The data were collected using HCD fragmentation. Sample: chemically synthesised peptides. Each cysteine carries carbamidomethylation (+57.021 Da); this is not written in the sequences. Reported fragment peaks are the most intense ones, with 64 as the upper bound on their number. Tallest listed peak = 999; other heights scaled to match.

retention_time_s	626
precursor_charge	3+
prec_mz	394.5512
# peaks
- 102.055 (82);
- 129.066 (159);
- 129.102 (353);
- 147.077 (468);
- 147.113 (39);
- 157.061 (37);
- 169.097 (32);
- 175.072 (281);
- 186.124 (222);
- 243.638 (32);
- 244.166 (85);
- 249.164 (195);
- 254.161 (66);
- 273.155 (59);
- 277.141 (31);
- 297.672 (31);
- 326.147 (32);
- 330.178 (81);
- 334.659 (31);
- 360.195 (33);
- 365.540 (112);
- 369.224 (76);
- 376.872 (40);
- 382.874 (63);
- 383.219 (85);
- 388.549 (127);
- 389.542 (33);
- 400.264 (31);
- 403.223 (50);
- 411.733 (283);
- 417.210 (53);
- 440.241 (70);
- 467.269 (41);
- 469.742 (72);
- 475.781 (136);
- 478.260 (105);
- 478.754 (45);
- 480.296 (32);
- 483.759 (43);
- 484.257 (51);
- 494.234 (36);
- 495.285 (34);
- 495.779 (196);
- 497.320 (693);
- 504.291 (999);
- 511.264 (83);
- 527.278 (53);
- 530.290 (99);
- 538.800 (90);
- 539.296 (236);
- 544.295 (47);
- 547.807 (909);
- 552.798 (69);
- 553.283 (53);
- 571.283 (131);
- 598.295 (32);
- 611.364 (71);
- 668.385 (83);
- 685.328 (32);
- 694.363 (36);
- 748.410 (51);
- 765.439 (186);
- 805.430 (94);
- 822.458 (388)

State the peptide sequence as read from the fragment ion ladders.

Neutral mass 1180.632 Da (precursor m/z 394.5512, 3+).

The y ions, taken from the C-terminus, build up from water plus a proton (19.018):
y1 147.113: +128.095 = K
y2 244.166: +97.053 = P
y3 400.264: +156.098 = R
y4 497.320: +97.056 = P
y5 611.364: +114.044 = N
y6 668.385: +57.021 = G
y7 765.439: +97.054 = P
y8 822.458: +57.019 = G
Delta mass, final y ion to intact peptide (MH+): 359.18 = an unresolved gap

b series, N-terminal residue first, counted from a proton (1.007):
b2 175.072: +174.065 = a mass that would fit S + S
b ion 417.210: +242.138 = possibly E + L/I, or K + N (order not shown)
b ion 571.283: +154.073 = possibly G + P (order not shown)
b ion 685.328: +114.045 = N

Joining the ladders at b 175.072 and y 822.458: 185.12 = possibly G + K (order not shown)

From these steps alone: (174.065 Da)(185.12 Da)GPGNPRPK.

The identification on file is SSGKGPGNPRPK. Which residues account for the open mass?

SS accounts for the 174.065 gap (calc. 174.064).
GK accounts for the 185.12 gap (calc. 185.116).
Whole peptide: calculated 1180.631 Da, measured 1180.632.

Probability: 99%
Annotated peaks: 504.291 is y10²⁺; 547.807 is y11²⁺; 497.320 is y4; 147.077 is a2; 822.458 is y8; 129.102 is y1-H2O; 411.733 is y8²⁺; 175.072 is b2; 539.296 is y11-NH3²⁺; 186.124 is internal-GK; 495.779 is y10-NH3²⁺; 249.164 is y4²⁺; 765.439 is y7; 475.781 is y9²⁺; 571.283 is b7; 388.549 is parent-H2O³⁺; 365.540 is y11³⁺; 805.430 is y8-NH3; 538.800 is y11-H2O²⁺; 383.219 is y7²⁺; 244.166 is y2; 668.385 is y6; 330.178 is internal-SGKG; 469.742 is b10²⁺; 611.364 is y5; 254.161 is internal-PR; 273.155 is internal-SGK; 417.210 is b5; 748.410 is y7-NH3; 403.223 is y8-NH3²⁺; 467.269 is y9-NH3²⁺; 147.113 is y1; 157.061 is b2-H2O; 326.147 is internal-GPGN; 480.296 is y4-NH3; 685.328 is b8; 297.672 is y5-NH3²⁺; 400.264 is y3; 277.141 is b7-H2O²⁺